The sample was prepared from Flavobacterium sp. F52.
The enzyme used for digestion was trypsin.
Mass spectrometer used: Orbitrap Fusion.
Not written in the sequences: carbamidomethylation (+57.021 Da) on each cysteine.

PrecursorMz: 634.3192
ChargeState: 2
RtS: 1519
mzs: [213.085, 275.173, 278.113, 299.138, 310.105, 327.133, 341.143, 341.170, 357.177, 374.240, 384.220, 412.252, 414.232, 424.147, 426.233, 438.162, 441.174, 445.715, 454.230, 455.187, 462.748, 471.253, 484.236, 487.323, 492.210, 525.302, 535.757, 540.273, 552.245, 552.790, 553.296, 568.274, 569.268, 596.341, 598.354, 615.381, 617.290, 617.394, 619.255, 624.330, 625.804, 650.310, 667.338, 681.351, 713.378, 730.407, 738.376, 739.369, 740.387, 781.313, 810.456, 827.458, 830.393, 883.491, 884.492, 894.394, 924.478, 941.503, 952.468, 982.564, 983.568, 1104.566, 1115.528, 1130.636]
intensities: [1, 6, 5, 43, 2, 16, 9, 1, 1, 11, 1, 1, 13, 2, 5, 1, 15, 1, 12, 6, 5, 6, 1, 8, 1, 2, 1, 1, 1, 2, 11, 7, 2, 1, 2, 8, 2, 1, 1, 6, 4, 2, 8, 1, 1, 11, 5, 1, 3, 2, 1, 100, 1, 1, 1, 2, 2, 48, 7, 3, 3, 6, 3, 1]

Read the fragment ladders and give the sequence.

With m/z 634.3192 and charge 2+, the precursor has a neutral mass of 1266.624 Da.

y series (read from the C-terminus; start 19.018, water plus a proton):
y(n) 275.173: +256.155 = a gap that may be K + Q (this step gives no order)
y(n) 374.240: +99.067 = V
y(n) 487.323: +113.083 = L/I
y(n) 615.381: +128.058 = Q
y(n) 730.407: +115.026 = D
y(n) 827.458: +97.051 = P
y(n) 941.503: +114.045 = N
y(n) 1104.566: +163.063 = Y
From the final y ion to the full peptide (MH+): 163.07 = Y

Take a proton (1.007) as the start and read the b series from the N-terminus:
b2 327.133: +326.126 = maybe Y + Y
b3 441.174: +114.041 = N
b(n) 781.313: +340.139 = an unread stretch
b(n) 894.394: +113.081 = L/I

Putting the steps together: YYNPDQLV[gap 256.155]. This is not a full sequence. Each L may be isoleucine.

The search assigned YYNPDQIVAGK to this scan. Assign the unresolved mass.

AGK weighs 256.154, for the gap of 256.155.
Whole peptide: calculated 1266.624 Da, measured 1266.624.

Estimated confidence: 0.99
Identified fragments: [(213.085, "PD internal"), (275.173, "y3"), (278.113, "YN internal"), (299.138, "a2"), (327.133, "b2"), (341.143, "PDQ internal"), (357.177, "DQI internal"), (374.240, "y4"), (412.252, "QIVA internal"), (414.232, "y8^2"), (424.147, "b3-NH3"), (441.174, "b3"), (454.230, "PDQI internal"), (455.187, "NPDQ internal"), (462.748, "y9-NH3^2"), (471.253, "y9^2"), (487.323, "y5"), (552.790, "y10^2"), (553.296, "PDQIV internal"), (598.354, "y6-NH3"), (615.381, "y6"), (624.330, "PDQIVA internal"), (625.804, "precursor-NH3^2"), (713.378, "y7-NH3"), (730.407, "y7"), (781.313, "b6"), (827.458, "y8"), (894.394, "b7"), (924.478, "y9-NH3"), (941.503, "y9"), (1104.566, "y10")]